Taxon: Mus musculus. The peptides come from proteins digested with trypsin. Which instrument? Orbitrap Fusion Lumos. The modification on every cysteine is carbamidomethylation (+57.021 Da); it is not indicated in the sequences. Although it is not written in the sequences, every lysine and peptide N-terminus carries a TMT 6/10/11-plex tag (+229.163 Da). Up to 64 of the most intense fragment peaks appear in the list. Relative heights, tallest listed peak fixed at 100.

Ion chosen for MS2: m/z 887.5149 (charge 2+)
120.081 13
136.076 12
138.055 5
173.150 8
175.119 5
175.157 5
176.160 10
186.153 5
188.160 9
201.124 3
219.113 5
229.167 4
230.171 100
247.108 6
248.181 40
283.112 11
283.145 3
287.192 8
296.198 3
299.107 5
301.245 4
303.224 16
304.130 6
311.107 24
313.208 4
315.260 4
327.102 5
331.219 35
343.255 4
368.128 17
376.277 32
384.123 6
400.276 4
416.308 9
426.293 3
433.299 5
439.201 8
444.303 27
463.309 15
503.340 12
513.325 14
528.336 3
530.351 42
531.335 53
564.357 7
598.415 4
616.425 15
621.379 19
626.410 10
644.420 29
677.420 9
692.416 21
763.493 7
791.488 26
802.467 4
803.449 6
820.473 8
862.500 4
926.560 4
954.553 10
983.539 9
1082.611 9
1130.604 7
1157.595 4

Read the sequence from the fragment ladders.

Since the precursor at m/z 887.5149 has charge 2+, its neutral mass is 1773.015 Da.

We read the y series from the C-terminus, starting from water plus a proton (19.018):
y1 376.277: +357.259 = K(+229.16)
y2 463.309: +87.032 = S
y3 564.357: +101.048 = T
y4 621.379: +57.022 = G
y5 692.416: +71.037 = A
y6 820.473: +128.057 = Q
y7 983.539: +163.066 = Y
y8 1130.604: +147.065 = F
Beyond the last y ion, up to the whole peptide (MH+): 643.42 = a gap, left open

b series read N-terminus first; origin at a proton (1.007):
b1 331.219: +330.212 = T with the terminal +229.16
b2 444.303: +113.084 = L/I
b3 531.335: +87.032 = S
b4 644.420: +113.085 = L/I
b5 791.488: +147.068 = F
b6 954.553: +163.065 = Y
b7 1082.611: +128.058 = Q

The peptide matched here is TLSIFYQAGTSK; its mass is calculated as 1773.008 Da. These steps cannot tell L from I.

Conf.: 99%
Marked peaks: 120.081 -> imm F; 136.076 -> imm Y; 201.124 -> int(LS); 230.171 -> cleaved tag; 303.224 -> a1; 331.219 -> b1; 376.277 -> y1; 416.308 -> a2; 426.293 -> b2-H2O; 439.201 -> int(FYQ); 444.303 -> b2; 463.309 -> y2; 503.340 -> a3; 513.325 -> b3-H2O; 531.335 -> b3; 564.357 -> y3; 616.425 -> a4; 621.379 -> y4; 626.410 -> b4-H2O; 644.420 -> b4; 692.416 -> y5; 763.493 -> a5; 791.488 -> b5; 802.467 -> y6-H2O; 803.449 -> y6-NH3; 820.473 -> y6; 926.560 -> a6; 954.553 -> b6; 983.539 -> y7; 1082.611 -> b7; 1130.604 -> y8